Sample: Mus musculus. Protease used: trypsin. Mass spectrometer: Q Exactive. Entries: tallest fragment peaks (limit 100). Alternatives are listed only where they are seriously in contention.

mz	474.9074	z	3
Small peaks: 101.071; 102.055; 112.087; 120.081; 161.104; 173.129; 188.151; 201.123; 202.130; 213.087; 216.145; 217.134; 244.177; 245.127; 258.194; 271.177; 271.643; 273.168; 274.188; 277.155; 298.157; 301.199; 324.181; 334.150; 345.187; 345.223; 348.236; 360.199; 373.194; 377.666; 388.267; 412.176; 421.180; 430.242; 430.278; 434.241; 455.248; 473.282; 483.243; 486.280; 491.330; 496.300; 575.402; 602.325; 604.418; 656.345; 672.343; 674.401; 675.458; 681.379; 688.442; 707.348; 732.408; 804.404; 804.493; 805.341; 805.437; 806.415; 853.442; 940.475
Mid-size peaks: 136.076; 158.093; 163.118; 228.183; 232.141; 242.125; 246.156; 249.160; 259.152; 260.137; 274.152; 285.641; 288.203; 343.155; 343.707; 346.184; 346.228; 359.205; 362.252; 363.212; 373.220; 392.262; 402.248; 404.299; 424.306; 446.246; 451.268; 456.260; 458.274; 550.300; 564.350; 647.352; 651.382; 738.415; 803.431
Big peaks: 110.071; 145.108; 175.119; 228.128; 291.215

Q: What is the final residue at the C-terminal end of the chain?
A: That is arginine (R).

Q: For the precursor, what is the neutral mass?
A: The expression (m/z − 1.00728) × 3 evaluates to 1421.700 Da.

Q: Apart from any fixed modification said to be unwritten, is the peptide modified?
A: Yes. What should be reported: an iTRAQ 4-plex tag on the N-terminus.

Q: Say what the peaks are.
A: 175.119 [y1 +R], 288.203 [y2 +I], 451.268 [y3 +Y], 564.350 [y4 +I], 651.382 [y5 +S], 738.415 [y6 +S], 853.442 [y7 +D], 940.475 [y8 +S], 259.152 [b1 +[iTRAQ4plex]-N], 346.184 [b2 +S], 483.243 [b3 +H], 242.125 [b3(2+)], 285.641 [b4(2+) +S], 343.155 [b5(2+) +D], 158.093 [y1-17], 271.177 [y2-17], 434.241 [y3-17], 334.150 [b5-18(2+)], 377.666 [b6-18(2+)], 421.180 [b7-18(2+)], 455.248 [a3], 110.071 [H immonium], 112.087 [R-17 immonium], 136.076 [Y immonium], 145.108 [cleaved tag]

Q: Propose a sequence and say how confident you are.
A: {"[iTRAQ4plex]-NSHSDSSIYIR": 0.99}